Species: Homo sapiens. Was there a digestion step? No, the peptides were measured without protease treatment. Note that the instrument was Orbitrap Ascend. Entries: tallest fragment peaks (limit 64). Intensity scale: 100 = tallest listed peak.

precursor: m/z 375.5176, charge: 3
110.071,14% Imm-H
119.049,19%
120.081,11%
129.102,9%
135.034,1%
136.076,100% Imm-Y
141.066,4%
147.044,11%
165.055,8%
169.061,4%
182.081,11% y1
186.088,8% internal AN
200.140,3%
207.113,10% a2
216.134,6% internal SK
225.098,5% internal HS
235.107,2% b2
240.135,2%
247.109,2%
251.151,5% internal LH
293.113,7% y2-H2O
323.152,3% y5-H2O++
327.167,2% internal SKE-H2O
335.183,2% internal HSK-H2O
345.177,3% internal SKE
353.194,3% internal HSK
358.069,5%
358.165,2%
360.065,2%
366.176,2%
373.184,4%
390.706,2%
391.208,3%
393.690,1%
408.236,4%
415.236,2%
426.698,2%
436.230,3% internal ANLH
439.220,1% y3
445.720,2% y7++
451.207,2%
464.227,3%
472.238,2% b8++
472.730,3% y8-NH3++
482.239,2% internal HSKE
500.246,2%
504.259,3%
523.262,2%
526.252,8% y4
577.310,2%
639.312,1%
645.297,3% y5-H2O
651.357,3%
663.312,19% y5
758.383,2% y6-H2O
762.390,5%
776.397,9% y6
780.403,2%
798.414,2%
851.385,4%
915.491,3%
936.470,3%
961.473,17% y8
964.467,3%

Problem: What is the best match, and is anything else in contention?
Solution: YANLHSKEY 0.99

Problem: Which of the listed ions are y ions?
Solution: y1, y3, y4, y5, y6, y7 and y8.

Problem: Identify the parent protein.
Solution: Geranylgeranyl pyrophosphate synthase (GGPS1, O95749), residues 190 to 198.